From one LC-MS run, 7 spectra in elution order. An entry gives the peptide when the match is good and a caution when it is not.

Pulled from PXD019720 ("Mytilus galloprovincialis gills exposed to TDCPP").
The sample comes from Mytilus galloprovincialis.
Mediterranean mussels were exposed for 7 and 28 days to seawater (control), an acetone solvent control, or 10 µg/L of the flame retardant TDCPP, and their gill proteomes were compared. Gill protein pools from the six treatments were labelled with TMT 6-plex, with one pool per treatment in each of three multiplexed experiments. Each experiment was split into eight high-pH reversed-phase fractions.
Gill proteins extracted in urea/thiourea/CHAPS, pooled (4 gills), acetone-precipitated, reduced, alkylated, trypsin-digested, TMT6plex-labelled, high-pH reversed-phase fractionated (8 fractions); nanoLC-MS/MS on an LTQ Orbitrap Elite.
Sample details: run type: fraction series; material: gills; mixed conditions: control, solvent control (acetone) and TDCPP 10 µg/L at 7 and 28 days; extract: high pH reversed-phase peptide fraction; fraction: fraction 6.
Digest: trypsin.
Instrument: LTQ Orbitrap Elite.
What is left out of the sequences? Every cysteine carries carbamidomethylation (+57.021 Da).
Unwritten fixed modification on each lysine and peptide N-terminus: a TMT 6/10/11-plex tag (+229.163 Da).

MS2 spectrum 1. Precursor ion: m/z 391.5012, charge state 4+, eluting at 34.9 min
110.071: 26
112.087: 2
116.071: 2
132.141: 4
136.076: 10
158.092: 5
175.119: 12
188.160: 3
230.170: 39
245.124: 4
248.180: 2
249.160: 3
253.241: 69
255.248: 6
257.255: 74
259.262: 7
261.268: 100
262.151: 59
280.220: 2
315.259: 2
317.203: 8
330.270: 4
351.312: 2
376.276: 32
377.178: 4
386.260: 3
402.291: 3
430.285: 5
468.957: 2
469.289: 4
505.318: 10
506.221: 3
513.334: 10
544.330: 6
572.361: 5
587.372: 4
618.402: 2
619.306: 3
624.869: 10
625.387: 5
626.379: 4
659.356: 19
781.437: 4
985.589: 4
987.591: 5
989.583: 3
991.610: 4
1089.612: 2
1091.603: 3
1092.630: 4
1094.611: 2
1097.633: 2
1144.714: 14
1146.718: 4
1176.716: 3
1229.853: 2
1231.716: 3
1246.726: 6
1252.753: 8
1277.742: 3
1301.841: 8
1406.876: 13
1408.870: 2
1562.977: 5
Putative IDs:
1. KKLEDSR | 90%
Modified residues: only the fixed ones | Chemical formula: C60[13C]12H126N15[15N]3O19 | Calculated mass: 1561.9760 Da | Share of listed intensity explained: 21% | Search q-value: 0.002 | Observed mass: 1561.976 Da | Residues the ladder does not order: K1-K2
Annotated peaks: immonium R-NH3 112.087; y1-NH3 158.092; y1 175.119; cleaved tag 230.170; y2-NH3 245.124; y2 262.151; y3 377.178; y4 506.221; y5 619.306; b5 1301.841; precursor 1562.977

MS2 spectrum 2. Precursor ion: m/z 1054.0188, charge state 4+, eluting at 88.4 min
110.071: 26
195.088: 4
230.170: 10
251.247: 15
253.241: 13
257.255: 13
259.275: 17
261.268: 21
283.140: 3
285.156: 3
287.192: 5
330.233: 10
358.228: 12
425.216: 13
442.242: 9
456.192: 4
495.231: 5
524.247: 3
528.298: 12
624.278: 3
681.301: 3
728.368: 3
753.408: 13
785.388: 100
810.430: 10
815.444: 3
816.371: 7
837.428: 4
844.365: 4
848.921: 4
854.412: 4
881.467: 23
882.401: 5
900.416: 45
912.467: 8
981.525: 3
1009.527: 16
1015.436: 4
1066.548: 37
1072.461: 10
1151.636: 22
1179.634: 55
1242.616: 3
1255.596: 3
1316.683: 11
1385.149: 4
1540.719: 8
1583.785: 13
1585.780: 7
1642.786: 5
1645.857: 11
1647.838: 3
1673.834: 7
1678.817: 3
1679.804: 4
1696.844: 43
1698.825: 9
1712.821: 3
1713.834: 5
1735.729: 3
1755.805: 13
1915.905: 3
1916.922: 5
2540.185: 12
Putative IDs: not identified
Observed mass: 4212.046 Da

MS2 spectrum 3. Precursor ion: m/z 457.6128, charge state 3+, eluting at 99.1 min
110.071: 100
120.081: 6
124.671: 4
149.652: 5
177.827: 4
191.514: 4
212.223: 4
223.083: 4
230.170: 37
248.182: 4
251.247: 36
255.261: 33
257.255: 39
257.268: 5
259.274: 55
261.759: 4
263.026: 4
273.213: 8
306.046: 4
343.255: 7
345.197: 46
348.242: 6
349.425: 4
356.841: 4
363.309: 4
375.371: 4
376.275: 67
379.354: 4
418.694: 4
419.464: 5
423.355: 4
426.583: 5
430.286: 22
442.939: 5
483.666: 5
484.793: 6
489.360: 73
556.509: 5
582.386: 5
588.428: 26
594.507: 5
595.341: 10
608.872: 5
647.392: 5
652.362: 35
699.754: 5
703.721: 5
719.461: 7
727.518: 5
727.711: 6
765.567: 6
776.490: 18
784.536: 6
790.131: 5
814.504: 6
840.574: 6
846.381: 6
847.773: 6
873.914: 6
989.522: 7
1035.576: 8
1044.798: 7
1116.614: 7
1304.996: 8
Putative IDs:
1. DLHGMVLK | 90%
Modified residues: only the fixed ones | Chemical formula: C56[13C]8H109N13[15N]2O15S | Calculated mass: 1369.8157 Da | Share of listed intensity explained: 51% | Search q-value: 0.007 | Observed mass: 1369.817 Da | Residues the ladder does not order: L2-H3
Annotated peaks: immonium H 110.071; cleaved tag 230.170; b1 345.197; y1 376.275; a2 430.286; y2 489.360; y3 588.428; b3 595.341; b4 652.362; y4 719.461; y5 776.490

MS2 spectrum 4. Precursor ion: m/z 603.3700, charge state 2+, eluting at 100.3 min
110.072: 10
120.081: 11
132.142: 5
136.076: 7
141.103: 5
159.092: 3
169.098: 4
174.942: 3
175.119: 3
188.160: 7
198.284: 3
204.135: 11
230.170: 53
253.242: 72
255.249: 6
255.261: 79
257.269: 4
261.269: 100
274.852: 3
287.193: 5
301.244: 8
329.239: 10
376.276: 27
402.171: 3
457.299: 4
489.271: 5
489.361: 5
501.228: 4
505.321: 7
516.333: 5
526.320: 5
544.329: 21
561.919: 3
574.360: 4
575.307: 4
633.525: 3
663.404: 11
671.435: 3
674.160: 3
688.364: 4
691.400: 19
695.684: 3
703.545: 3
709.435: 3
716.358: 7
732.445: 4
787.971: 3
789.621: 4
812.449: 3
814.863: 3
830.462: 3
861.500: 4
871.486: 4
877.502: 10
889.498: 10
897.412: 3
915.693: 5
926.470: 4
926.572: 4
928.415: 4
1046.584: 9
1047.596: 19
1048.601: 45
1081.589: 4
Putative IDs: not identified
Observed mass: 1204.725 Da

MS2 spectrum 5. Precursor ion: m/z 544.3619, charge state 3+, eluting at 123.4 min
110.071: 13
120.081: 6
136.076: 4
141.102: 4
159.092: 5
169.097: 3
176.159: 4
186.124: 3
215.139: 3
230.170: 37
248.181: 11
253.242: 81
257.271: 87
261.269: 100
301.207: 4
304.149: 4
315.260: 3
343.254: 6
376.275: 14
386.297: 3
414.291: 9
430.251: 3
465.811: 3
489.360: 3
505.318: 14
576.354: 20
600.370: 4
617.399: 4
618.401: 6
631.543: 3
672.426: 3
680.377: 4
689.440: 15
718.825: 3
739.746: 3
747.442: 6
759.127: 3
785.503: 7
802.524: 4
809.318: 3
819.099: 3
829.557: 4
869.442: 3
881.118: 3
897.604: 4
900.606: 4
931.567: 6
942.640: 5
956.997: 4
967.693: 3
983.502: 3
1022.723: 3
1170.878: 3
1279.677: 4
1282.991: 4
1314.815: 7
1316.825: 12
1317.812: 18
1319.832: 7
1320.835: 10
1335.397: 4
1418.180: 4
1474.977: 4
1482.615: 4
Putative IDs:
1. LKELIAEK | 98%
Modified residues: only the fixed ones | Chemical formula: C67[13C]12H138N13[15N]3O19 | Calculated mass: 1630.0638 Da | Share of listed intensity explained: 21% | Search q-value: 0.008 | Observed mass: 1630.064 Da | Residues the ladder does not order: none
Annotated peaks: cleaved tag 230.170; a1 315.260; b1 343.254; y1 376.275; y2 505.318; y3 576.354; y4 689.440; y5-NH3 785.503; y5 802.524; b3 829.557; y6 931.567; b4 942.640

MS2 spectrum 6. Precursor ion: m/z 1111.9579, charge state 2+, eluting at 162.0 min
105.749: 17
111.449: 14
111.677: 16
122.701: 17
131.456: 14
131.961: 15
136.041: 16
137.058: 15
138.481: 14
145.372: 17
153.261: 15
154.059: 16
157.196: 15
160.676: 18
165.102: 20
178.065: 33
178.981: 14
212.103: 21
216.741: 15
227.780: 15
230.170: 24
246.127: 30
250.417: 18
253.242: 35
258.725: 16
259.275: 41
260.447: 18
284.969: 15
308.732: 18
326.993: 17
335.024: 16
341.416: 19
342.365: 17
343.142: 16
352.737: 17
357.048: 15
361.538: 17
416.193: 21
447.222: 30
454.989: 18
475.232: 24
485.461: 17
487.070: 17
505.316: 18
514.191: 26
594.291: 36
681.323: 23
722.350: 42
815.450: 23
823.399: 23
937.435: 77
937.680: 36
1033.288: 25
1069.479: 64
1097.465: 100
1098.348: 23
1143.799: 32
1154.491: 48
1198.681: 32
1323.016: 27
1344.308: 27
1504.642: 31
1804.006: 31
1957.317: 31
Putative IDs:
1. GCFQTNCGPNFCCCIV | 90%
Modified residues: only the fixed ones | Chemical formula: C88[13C]4H140N25[15N]O28S5 | Calculated mass: 2221.9038 Da | Share of listed intensity explained: 29% | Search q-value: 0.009 | Observed mass: 2221.901 Da | Residues the ladder does not order: G1-C2, P9-V16
Annotated peaks: cleaved tag 230.170; internal GPNF 416.193; b2 447.222; b3 594.291; b4 722.350; b5 823.399; b6 937.435; a7 1069.479; b7 1097.465; b8 1154.491

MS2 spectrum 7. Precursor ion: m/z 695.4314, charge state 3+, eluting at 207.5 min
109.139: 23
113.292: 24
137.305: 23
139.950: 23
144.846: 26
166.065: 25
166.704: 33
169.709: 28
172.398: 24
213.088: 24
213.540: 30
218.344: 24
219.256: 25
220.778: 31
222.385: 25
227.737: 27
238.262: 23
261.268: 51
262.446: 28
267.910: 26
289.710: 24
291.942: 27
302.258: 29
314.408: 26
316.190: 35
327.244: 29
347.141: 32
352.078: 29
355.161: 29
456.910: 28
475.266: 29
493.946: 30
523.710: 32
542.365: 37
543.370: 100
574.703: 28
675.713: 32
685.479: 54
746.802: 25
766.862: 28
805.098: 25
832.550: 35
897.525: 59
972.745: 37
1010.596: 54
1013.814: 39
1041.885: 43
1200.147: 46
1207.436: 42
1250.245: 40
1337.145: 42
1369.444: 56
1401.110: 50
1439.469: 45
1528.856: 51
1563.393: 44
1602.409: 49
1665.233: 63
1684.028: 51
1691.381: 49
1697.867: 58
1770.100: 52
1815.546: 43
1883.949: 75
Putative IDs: unknown
Observed mass: 2083.272 Da